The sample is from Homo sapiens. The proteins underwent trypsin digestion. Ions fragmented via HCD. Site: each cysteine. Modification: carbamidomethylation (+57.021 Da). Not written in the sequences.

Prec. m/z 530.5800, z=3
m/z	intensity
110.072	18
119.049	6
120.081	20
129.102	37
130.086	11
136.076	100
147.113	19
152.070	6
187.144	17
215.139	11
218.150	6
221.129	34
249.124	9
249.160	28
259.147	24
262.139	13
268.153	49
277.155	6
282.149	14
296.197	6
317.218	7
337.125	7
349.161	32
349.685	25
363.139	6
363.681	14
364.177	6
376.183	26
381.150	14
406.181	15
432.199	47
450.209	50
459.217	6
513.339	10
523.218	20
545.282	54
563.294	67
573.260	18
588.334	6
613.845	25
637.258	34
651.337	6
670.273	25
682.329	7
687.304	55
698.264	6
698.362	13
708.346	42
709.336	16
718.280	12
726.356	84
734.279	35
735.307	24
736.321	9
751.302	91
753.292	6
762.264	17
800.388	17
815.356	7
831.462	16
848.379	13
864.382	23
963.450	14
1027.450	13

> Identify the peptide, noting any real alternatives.
PNHTIYINNM(ox)NDK
Confidence: 90%

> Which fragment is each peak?
136.076	imm. Y
751.302	y6
726.356	b6
563.294	b5
687.304	y6-CH4SO
545.282	b5-H2O
450.209	b4
432.199	b4-H2O
708.346	b6-H2O
129.102	y1-H2O
734.279	y6-NH3
637.258	y5
349.161	b3
249.160	internal IY-CO
376.183	y3
864.382	y7
523.218	y4
147.113	y1
110.072	imm. H
573.260	y5-CH4SO
187.144	internal TI-CO
800.388	y7-CH4SO
709.336	b6-NH3
963.450	y8-CH4SO
282.149	b5++
363.681	b6++
262.139	y2
698.362	a6
1027.450	y8
215.139	internal TI
130.086	y1-NH3
459.217	y4-CH4SO
277.155	internal IY

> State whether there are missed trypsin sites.
None present.

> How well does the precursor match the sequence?
The calculated value is m/z 530.5841, and the resulting error is -7.7 ppm.